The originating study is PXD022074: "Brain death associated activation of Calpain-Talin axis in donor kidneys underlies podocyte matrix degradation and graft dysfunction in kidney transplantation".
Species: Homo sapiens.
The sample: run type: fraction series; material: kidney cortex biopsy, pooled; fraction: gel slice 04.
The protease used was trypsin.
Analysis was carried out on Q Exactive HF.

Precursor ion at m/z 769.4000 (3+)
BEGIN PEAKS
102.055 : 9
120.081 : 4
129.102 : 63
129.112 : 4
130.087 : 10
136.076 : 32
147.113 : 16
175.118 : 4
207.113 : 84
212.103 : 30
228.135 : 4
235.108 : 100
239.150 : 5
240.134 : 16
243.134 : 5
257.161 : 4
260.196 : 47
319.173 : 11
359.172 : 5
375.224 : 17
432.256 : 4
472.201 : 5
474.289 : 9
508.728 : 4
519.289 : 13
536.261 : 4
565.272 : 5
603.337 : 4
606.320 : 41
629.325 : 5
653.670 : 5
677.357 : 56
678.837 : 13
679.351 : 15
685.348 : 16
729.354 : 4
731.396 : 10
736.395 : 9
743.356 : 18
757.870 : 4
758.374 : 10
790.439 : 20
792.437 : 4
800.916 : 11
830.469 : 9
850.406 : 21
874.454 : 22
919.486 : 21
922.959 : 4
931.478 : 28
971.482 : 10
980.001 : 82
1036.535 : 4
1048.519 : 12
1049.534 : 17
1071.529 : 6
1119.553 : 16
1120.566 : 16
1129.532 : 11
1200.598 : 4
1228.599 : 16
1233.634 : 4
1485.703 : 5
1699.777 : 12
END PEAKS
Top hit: AYIPNFESGRNNLVQEVDLK [0.99]
Modifications: none
Molecular formula: C102H160N28O33
Monoisotopic mass: 2305.1703 Da
Bond coverage: 13 of 19
Source protein: Low-density lipoprotein receptor-related protein 2 (LRP2, P98164)
Organism: Homo sapiens
Observed mass: 2305.178 Da
Residues whose order the peaks leave open: A1-Y2, S8-L13
Peak annotations: 235.11 b2; 207.11 a2; 980.00 y17^2+; 129.10 y1-18; 260.20 y2; 136.08 immonium Y; 212.10 int. PN; 931.48 y16^2+; 874.45 y15^2+; 375.22 y3; 147.11 y1; 800.92 y14^2+; 971.48 y17-17^2+; 731.40 y6; 130.09 y1-17; 474.29 y4; 736.40 y13^2+; 102.06 immonium E; 830.47 y7; 1071.53 b19-18^2+; 359.17 int. PNF; 653.67 y17^3+; 472.20 int. QEVD; 922.96 y16-17^2+; 129.11 immonium R; 603.34 y5; 228.14 int. NL; 1036.54 y18^2+; 120.08 immonium F